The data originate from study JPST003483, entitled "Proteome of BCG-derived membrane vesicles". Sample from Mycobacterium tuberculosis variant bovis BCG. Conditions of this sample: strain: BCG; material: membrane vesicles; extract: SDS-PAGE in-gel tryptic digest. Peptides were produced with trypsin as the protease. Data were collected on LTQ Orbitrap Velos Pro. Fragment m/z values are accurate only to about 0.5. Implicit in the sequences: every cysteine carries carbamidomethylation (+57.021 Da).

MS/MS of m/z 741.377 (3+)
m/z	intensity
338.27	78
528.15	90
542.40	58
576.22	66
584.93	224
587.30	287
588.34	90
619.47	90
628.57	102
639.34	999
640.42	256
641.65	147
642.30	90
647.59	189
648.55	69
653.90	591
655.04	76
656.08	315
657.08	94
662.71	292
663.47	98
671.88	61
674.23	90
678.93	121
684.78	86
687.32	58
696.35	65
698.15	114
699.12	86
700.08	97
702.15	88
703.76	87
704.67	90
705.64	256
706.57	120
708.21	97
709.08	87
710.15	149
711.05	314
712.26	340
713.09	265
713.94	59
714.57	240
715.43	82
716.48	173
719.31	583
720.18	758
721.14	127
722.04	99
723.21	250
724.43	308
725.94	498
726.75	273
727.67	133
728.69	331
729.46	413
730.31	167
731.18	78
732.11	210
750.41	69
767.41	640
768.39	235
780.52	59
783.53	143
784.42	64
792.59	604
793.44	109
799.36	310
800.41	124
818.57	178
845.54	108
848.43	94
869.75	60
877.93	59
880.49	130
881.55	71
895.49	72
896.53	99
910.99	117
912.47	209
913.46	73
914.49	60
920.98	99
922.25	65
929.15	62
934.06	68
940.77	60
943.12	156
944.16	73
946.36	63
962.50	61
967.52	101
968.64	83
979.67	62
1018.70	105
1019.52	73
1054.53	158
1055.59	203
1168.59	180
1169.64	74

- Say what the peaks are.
  y2+	338.27
y4+	542.40
b13++	628.57
y5+	639.34
y5+ 13C	640.42
b14++	671.88
b7+	712.26
b15++	728.69
y6-NH3+	750.41
y6+	767.41
y6+ 13C	768.39
b16++	792.59
y7+	880.49
y7+ 13C	881.55
y17++	895.49
b19++	943.12
y8+	967.52
y9+	1054.53
b11+	1055.59
b12+	1168.59
b12+ 13C	1169.64

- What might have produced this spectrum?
  1. AFVDAAHGNTAISSIQPGFYR (high)